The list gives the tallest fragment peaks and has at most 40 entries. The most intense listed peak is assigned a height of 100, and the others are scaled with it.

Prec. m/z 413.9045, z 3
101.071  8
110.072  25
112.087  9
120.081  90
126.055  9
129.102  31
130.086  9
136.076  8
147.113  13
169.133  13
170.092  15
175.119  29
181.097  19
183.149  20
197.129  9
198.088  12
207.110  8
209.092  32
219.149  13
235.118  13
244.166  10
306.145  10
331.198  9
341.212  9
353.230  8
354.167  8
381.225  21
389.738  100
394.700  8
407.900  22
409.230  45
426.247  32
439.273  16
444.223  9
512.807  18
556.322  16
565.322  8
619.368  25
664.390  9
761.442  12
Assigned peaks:
mz,ion
101.07,a1
112.09,imm(R-NH3)
120.08,imm(F)
169.13,VP-CO internal
175.12,y1
197.13,VP internal
198.09,b2-H2O
341.21,y6^2
353.23,PVR internal
381.23,y7-NH3^2
389.74,y7^2
407.90,precursor-H2O^3
426.25,y4
439.27,y8^2
444.22,b4-H2O
512.81,y9^2
556.32,y10^2
565.32,y5-NH3
664.39,y6-NH3
761.44,y7-NH3
Rank 1: QSFVPVRPGPR
Confidence: 0.99
Mods: none
Theoretical neutral mass: 1238.6884 Da
Precursor error: +2.6 ppm
Cleavages seen: 7 of 10
Protein match: Protein-glutamine gamma-glutamyltransferase K (TGM1, P22735)
Position in protein: 754-764
Observed mass: 1238.692 Da
Residues the ladder does not order: V6-R7, P8-P10

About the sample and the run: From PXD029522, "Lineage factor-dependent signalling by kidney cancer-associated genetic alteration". The sample material stems from Homo sapiens. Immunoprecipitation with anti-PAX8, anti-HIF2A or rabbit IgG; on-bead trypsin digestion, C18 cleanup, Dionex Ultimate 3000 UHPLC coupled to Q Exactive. Recorded for this sample: material: cells; health: clear cell renal cell carcinoma; treatment: anti-HIF2A pull-down. Digestion was done with trypsin. Fragmentation by HCD; spectra measured on Q Exactive.